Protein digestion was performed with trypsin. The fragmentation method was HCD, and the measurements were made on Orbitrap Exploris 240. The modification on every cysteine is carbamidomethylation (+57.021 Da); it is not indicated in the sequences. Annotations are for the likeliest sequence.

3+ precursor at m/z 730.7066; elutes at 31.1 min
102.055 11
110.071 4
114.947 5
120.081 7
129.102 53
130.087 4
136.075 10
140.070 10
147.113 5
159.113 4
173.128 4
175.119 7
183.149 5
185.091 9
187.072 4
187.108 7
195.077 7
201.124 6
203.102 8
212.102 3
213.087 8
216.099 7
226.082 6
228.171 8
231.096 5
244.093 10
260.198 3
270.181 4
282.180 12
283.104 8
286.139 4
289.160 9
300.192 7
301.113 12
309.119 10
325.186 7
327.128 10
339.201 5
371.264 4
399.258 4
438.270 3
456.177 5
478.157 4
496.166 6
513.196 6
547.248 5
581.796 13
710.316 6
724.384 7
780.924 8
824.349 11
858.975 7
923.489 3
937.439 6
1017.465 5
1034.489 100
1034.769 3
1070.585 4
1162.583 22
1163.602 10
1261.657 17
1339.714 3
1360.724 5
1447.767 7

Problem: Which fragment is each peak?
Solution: 102.055 -> a1, 136.075 -> Y immonium, 159.113 -> int. SV-CO, 173.128 -> int. LS-CO, 175.119 -> y1, 187.072 -> int. EG, 187.108 -> int. SV, 201.124 -> int. LS, 203.102 -> a2, 213.087 -> b2-H2O, 216.099 -> int. TN, 226.082 -> int. NE-H2O, 228.171 -> int. VK, 231.096 -> b2, 244.093 -> int. NE, 270.181 -> int. GVL, 282.180 -> int. VLS-H2O, 283.104 -> int. NEG-H2O, 286.139 -> int. EGV, 289.160 -> y2, 300.192 -> int. VLS, 301.113 -> int. NEG, 325.186 -> int. PLN, 327.128 -> b3-H2O, 399.258 -> int. VLSV, 456.177 -> b4-H2O, 513.196 -> b5-H2O, 547.248 -> y4, 581.796 -> y9 2+, 710.316 -> y5, 724.384 -> y12 2+, 780.924 -> y13 2+, 824.349 -> y6, 858.975 -> y15 2+, 923.489 -> y16 2+, 937.439 -> y7, 1017.465 -> y8-NH3, 1034.489 -> y8, 1162.583 -> y9, 1261.657 -> y10, 1360.724 -> y11, 1447.767 -> y12

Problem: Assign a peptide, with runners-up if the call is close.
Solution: ETNEGVLSVVKPLNYEENR (0.99)

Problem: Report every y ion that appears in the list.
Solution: y1, y2, y4, y5, y6, y7, y8, y9, y10, y11, y12, y13, y15 and y16.